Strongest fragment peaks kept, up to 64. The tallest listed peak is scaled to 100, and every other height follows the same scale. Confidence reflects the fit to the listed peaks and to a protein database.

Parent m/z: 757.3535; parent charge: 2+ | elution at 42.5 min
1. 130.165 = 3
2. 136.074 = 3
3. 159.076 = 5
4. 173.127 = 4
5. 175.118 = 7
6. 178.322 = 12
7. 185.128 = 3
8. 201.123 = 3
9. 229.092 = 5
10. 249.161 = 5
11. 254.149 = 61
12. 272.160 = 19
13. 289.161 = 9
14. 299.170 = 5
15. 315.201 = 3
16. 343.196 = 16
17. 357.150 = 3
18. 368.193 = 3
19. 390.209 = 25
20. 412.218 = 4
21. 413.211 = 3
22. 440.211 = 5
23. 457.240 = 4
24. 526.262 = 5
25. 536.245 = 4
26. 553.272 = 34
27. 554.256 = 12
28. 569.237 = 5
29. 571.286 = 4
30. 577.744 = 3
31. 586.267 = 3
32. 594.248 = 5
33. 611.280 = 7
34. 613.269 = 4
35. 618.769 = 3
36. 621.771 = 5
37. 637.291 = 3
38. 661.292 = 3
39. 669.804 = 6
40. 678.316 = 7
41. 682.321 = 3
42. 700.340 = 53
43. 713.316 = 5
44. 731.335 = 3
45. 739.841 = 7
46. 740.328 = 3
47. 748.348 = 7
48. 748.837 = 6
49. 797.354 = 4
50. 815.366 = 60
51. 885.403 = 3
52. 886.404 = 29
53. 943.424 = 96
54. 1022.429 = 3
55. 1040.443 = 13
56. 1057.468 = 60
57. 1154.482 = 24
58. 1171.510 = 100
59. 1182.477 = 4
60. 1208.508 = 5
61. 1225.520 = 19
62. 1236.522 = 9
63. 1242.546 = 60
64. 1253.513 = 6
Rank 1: ASLANNGADFYTNR
Match probability: 99%
Modifications: none | Molecular formula: C64H96N20O23 | Monoisotopic mass: 1512.6957 Da | Precursor mass error: -2.2 ppm | Intensity explained: 89% | Bonds covered: 12 of 13 | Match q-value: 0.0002 | Measured neutral mass: 1512.692 Da | Order not fixed by the main ion series: A1-S2
Peaks accounted for: 175.118: y1 | 289.161: y2 | 390.209: y3 | 553.272: y4 | 700.340: y5 | 815.366: y6 | 886.404: y7 | 943.424: y8 | 1057.468: y9 | 1171.510: y10 | 1242.546: y11 | 621.771: y11^2 | 678.316: y12^2 | 159.076: b2 | 272.160: b3 | 343.196: b4 | 457.240: b5 | 571.286: b6 | 536.245: y4-NH3 | 1040.443: y9-NH3 | 1154.482: y10-NH3 | 577.744: y10-NH3^2 | 1225.520: y11-NH3 | 613.269: y11-NH3^2 | 669.804: y12-NH3^2 | 713.316: y13-NH3^2 | 254.149: b3-H2O | 440.211: b5-NH3 | 554.256: b6-NH3 | 611.280: b7-NH3 | 1208.508: b12-NH3 | 315.201: a4 | 748.348: prec-H2O^2 | 748.837: prec-NH3^2 | 173.127: internal-SL-CO | 185.128: internal-LA | 201.123: internal-SL | 229.092: internal-NN | 299.170: internal-LAN | 357.150: internal-ANNG | 413.211: internal-LANN | 136.074: imm. Y

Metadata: Species in the dataset: Yarrowia lipolytica and Rhodotorula toruloides. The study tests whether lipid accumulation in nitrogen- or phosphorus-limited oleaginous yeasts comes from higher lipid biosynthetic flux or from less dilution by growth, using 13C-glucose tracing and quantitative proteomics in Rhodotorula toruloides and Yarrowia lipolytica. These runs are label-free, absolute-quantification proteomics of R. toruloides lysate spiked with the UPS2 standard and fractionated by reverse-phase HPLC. Conditions of this sample: strain: IFO0880; material: cells; method: label-free data-dependent acquisition, Orbitrap Fusion Lumos. Proteolysis was carried out with trypsin. Fragmentation type: HCD.